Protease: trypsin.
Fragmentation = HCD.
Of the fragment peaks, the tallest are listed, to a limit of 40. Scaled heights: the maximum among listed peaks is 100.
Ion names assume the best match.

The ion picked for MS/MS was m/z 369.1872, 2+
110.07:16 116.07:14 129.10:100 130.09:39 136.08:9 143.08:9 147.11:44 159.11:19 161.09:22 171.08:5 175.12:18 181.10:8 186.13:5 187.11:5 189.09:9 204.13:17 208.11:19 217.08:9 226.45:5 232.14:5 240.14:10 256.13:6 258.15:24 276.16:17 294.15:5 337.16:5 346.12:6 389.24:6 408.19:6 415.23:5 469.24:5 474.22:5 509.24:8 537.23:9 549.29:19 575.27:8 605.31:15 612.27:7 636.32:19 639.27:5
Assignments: 147.11 -> y1 +K, 276.16 -> y2 +E, 549.29 -> y5 +SSV, 636.32 -> y6 +S, 189.09 -> b2 +TS, 129.10 -> y1-H2O, 130.09 -> y1-NH3, 258.15 -> y2-H2O, 171.08 -> b2-H2O, 161.09 -> a2
Peptide: TSSSVEK - high
PTMs: none | Formula: C29H52N8O14 | Theoretical neutral mass: 736.3603 Da | Mass error: -0.6 ppm | Explained intensity: 53% | Bond coverage: 4 of 6 | Neutral mass: 736.360 Da | Order not shown by the fragments: S3-V5